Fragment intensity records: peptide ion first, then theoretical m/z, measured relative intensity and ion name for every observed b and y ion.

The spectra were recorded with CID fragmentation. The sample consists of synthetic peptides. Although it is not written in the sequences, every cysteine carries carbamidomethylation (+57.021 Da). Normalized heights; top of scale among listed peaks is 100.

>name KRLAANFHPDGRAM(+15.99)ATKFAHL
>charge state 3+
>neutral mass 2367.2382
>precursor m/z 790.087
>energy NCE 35
Mass,RA,ion
235.166,1,b4^2+
244.137,1,y4^2+
269.161,12,y2
285.203,2,b2
308.184,1,y5^2+
340.198,4,y3
358.708,1,y6^2+
394.227,1,y7^2+
398.287,2,b3
401.240,1,b7^2+
469.325,6,b4
469.770,6,b8^2+
487.266,7,y4
503.263,2,y9^2+
518.296,1,b9^2+
540.362,2,b5
575.809,8,b10^2+
581.313,1,y10^2+
604.320,3,b11^2+
609.824,100,y11^2+
615.361,6,y5
654.405,5,b6
667.338,4,y12^2+
682.371,8,b12^2+
715.864,30,y13^2+
716.409,25,y6
784.394,1,y14^2+
801.473,1,b7
857.928,4,y15^2+
877.449,2,b16^2+
938.532,16,b8
941.497,20,b17^2+
950.468,8,y17^2+
985.986,1,y18^2+
1005.519,6,y9
1015.031,16,b18^2+
1035.585,3,b9
1042.528,14,y19^2+
1050.550,50,b19^2+
1120.579,4,y20^2+
1150.612,77,b10
1161.620,3,y10
1207.633,1,b11
1218.641,1,y11
1363.734,1,b12
1430.721,2,y13
1434.771,1,b13
1567.780,1,y14
//

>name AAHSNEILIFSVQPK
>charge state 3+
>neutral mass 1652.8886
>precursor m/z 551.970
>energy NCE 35
Mass,RA,ion
184.090,1,b4^2+
236.150,1,y4^2+
241.111,1,b5^2+
244.166,15,y2
280.140,1,b3
353.200,17,y6^2+
362.175,8,b7^2+
367.172,1,b4
372.224,11,y3
409.742,20,y7^2+
418.717,39,b8^2+
466.284,20,y8^2+
471.293,28,y4
475.259,80,b9^2+
481.215,4,b5
522.826,5,y9^2+
558.325,18,y5
592.309,28,b11^2+
610.258,5,b6
644.369,2,y11^2+
705.393,100,y6
705.872,100,b13^2+
723.342,14,b7
754.399,1,b14^2+
756.414,1,y13^2+
791.933,1,y14^2+
818.477,13,y7
836.426,31,b8
931.561,5,y8
949.510,14,b9
1096.579,1,b10
//

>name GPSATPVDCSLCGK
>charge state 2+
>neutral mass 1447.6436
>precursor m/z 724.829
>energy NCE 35
Mass,RA,ion
204.134,1,y2
242.114,1,b3
313.151,2,b4
364.165,3,y3
414.198,8,b5
469.707,1,y8^2+
477.249,1,y4
511.251,1,b6
518.234,4,y9^2+
564.281,2,y5
568.757,3,y10^2+
604.276,1,y11^2+
610.320,1,b7
647.792,1,y12^2+
696.318,1,y13^2+
839.339,7,y7
885.377,1,b9
938.407,2,y8
972.409,1,b10
1035.460,100,y9
1085.493,2,b11
1136.507,16,y10
1207.545,4,y11
1245.524,2,b12
1294.577,2,y12
1302.545,1,b13
//

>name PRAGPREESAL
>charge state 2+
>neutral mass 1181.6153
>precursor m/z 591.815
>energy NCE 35
Mass,RA,ion
203.139,3,y2
240.140,3,b5^2+
254.161,33,b2
290.171,2,y3
318.190,20,b6^2+
325.198,5,b3
382.712,38,b7^2+
401.209,1,y7^2+
419.214,1,y4
429.719,4,y8^2+
447.233,100,b8^2+
465.238,2,y9^2+
479.272,5,b5
490.749,20,b9^2+
526.268,42,b10^2+
543.289,18,y10^2+
548.256,9,y5
635.374,6,b6
704.357,2,y6
764.416,1,b7
801.410,9,y7
858.432,25,y8
893.459,2,b8
929.469,77,y9
980.491,1,b9
1051.528,1,b10
1085.570,1,y10
//

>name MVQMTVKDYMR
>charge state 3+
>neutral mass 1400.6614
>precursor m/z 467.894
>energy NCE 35
Mass,RA,ion
175.119,1,y1
231.116,8,b2
235.115,1,y3^2+
306.159,1,y2
356.676,1,y5^2+
359.175,2,b3
406.210,2,y6^2+
409.717,1,b7^2+
469.223,1,y3
490.215,1,b4
522.254,7,y8^2+
548.762,1,b9^2+
584.250,2,y4
586.284,100,y9^2+
591.263,1,b5
614.282,1,b10^2+
635.818,56,y10^2+
690.331,1,b6
712.345,1,y5
811.413,1,y6
818.426,1,b7
912.461,1,y7
933.453,1,b8
1043.501,1,y8
1096.517,1,b9
//

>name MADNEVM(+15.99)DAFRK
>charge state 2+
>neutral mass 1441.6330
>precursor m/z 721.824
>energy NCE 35
Mass,RA,ion
303.214,16,y2
318.112,20,b3
392.195,8,y6^2+
432.155,15,b4
441.729,4,y7^2+
450.282,29,y3
506.250,19,y8^2+
521.319,100,y4
561.197,35,b5
563.271,100,y9^2+
620.785,53,y10^2+
636.346,54,y5
648.771,32,b11^2+
656.304,41,y11^2+
660.266,26,b6
783.382,49,y6
807.301,5,b7
882.450,32,y7
922.328,35,b8
993.365,11,b9
1011.493,14,y8
1125.536,4,y9
1140.434,16,b10
1240.563,12,y10
1296.535,18,b11
1311.600,7,y11
//

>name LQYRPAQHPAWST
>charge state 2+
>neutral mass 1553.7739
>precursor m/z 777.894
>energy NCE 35
Mass,RA,ion
242.150,1,b2
365.206,1,b6^2+
393.177,3,y3
405.213,1,b3
413.696,1,y7^2+
429.235,1,b7^2+
449.214,1,y8^2+
464.214,1,y4
497.741,14,y9^2+
497.764,14,b8^2+
546.291,8,b9^2+
561.267,37,y5
561.314,37,b4
581.809,56,b10^2+
657.323,5,y11^2+
658.367,1,b5
674.849,72,b11^2+
698.326,7,y6
718.365,45,b12^2+
721.352,3,y12^2+
729.404,5,b6
826.384,1,y7
857.463,23,b7
897.421,1,y8
994.474,100,y9
994.522,100,b8
1091.574,1,b9
1150.575,2,y10
1162.612,8,b10
1313.639,3,y11
1348.691,1,b11
1441.697,1,y12
//

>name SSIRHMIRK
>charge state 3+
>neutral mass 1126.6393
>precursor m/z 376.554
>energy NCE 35
Mass,RA,ion
147.113,12,y1
152.111,1,y2^2+
175.071,11,b2
208.653,2,y3^2+
222.632,4,b4^2+
274.173,41,y4^2+
288.155,32,b3
291.161,21,b5^2+
303.214,12,y2
342.702,18,y5^2+
356.682,34,b6^2+
413.224,30,b7^2+
416.298,29,y3
420.753,27,y6^2+
444.257,18,b4
477.295,100,y7^2+
491.274,16,b8^2+
520.811,51,y8^2+
547.338,23,y4
581.315,21,b5
684.397,1,y5
712.356,2,b6
825.440,1,b7
//

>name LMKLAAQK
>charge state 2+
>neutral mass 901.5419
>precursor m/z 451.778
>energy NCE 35
Mass,RA,ion
147.113,4,y1
209.126,1,y4^2+
245.132,9,b2
275.171,2,y2
279.178,1,b5^2+
329.716,46,y6^2+
346.208,10,y3
373.227,5,b3
378.725,1,b7^2+
395.236,32,y7^2+
417.246,28,y4
486.311,14,b4
530.330,57,y5
557.348,7,b5
628.385,5,b6
658.425,100,y6
756.444,12,b7
789.465,11,y7
//

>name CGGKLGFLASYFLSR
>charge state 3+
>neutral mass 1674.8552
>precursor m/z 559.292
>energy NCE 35
Mass,RA,ion
175.119,10,y1
188.121,1,y3^2+
218.059,3,b2
262.151,14,y2
275.081,4,b3
287.144,2,b6^2+
343.187,11,y5^2+
375.235,27,y3
403.176,100,b4
417.221,36,b8^2+
422.222,16,y7^2+
452.739,56,b9^2+
478.764,15,y8^2+
496.255,42,b10^2+
516.260,40,b5
522.303,96,y4
552.298,63,y9^2+
573.281,10,b6
577.787,15,b11^2+
580.809,4,y10^2+
637.351,14,y11^2+
651.321,21,b12^2+
685.367,57,y5
701.398,8,y12^2+
707.863,17,b13^2+
720.350,17,b7
729.909,7,y13^2+
758.420,5,y14^2+
772.399,65,y6
833.434,14,b8
843.436,23,y7
904.471,11,b9
956.520,4,y8
991.503,4,b10
1154.566,1,b11
1160.610,1,y10
//

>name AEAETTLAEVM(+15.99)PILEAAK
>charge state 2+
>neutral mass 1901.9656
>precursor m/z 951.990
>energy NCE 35
Mass,RA,ion
272.124,1,b3
289.187,4,y3
401.167,4,b4
418.230,14,y4
494.281,2,y9^2+
502.214,3,b5
531.314,8,y5
594.321,3,y11^2+
603.262,8,b6
644.398,4,y6
701.387,2,y13^2+
716.346,20,b7
741.451,62,y7
787.383,19,b8
816.432,13,y15^2+
851.950,7,y16^2+
888.486,85,y8
916.426,26,b9
916.471,26,y17^2+
987.554,55,y9
1015.494,25,b10
1116.597,81,y10
1162.530,31,b11
1187.634,100,y11
1259.582,2,b12
1300.718,26,y12
1372.667,8,b13
1401.766,11,y13
1485.750,9,b14
1502.813,5,y14
1614.793,6,b15
1631.856,1,y15
1685.830,4,b16
1702.893,1,y16
1756.867,4,b17
//